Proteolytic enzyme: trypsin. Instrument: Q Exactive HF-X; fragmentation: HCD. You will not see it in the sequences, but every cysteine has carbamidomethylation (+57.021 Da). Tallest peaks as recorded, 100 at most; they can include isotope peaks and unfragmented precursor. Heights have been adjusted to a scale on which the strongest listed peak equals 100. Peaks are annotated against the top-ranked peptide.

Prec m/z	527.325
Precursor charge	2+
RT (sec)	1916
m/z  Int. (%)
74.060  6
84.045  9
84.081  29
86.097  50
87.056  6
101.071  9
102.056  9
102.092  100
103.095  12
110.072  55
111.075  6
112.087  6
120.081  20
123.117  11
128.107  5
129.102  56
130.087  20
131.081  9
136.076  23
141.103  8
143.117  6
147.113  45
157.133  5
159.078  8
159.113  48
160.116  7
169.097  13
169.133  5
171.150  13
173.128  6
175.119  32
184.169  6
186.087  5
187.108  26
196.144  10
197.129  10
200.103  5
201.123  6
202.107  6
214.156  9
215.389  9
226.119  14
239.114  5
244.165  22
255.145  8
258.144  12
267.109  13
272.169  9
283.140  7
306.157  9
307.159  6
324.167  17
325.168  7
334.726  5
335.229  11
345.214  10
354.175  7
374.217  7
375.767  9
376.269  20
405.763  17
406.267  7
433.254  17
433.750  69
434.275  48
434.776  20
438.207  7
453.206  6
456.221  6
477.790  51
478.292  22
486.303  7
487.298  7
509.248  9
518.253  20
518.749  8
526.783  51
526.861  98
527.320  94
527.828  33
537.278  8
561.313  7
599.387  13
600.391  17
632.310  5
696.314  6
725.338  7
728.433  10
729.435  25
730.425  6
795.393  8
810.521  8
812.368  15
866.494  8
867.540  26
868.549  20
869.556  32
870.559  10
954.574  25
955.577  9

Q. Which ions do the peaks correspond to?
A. 74.060 = imm. T, 84.081 = imm. K-NH3, 86.097 = imm. L/I, 112.087 = imm. R-NH3, 129.102 = y1-H2O, 130.087 = y1-NH3, 147.113 = y1, 159.113 = a2, 160.116 = a2 isotope, 169.097 = b2-H2O, 187.108 = b2, 226.119 = b3-H2O, 345.214 = y3, 405.763 = y7++, 406.267 = y7++ isotope, 434.275 = y8++, 434.776 = y8++ isotope, 477.790 = y9++, 478.292 = y9++ isotope, 810.521 = y7, 867.540 = y8, 868.549 = y8 isotope, 954.574 = y9, 955.577 = y9 isotope

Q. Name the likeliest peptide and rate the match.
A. VSGPVRLPTK
Probability: 99%